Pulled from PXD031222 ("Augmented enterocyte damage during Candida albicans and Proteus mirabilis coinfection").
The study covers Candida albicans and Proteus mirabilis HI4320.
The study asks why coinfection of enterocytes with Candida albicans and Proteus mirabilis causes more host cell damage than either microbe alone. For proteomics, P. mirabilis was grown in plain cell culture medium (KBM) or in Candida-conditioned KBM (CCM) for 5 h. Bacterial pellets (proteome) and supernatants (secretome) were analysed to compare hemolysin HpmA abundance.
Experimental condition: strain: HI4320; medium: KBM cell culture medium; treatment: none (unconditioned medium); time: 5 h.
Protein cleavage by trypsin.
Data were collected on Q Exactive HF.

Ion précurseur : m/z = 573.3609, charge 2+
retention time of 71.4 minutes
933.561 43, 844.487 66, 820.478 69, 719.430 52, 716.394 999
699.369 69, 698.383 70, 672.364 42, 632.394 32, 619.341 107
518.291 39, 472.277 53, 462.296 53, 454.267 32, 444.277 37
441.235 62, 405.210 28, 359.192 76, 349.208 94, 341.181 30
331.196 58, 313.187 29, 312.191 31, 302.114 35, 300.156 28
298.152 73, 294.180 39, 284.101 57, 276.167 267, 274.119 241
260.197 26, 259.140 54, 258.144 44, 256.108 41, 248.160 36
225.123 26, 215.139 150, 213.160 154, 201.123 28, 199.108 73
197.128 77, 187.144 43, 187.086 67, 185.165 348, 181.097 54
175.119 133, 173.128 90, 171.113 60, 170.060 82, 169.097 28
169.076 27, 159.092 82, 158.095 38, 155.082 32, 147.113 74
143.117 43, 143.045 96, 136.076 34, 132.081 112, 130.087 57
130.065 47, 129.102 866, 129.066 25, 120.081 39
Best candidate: LVITSGIITTK
Confidence in the match: near certain
Modified residues: none
Chemical formula: C52H96N12O16
Theoretical neutral mass: 1144.7067 Da
Precursor error: +0.5 ppm
Share of listed intensity explained: 32%
Fragment annotation:
- y1, 147.11
- y2, 248.16
- y3, 349.21
- y4, 462.30
- y6, 632.39
- y7, 719.43
- y8, 820.48
- y9, 933.56
- b2, 213.16
- y1-H2O, 129.10
- y1-NH3, 130.09
- y3-H2O, 331.20
- y4-H2O, 444.28
- a2, 185.17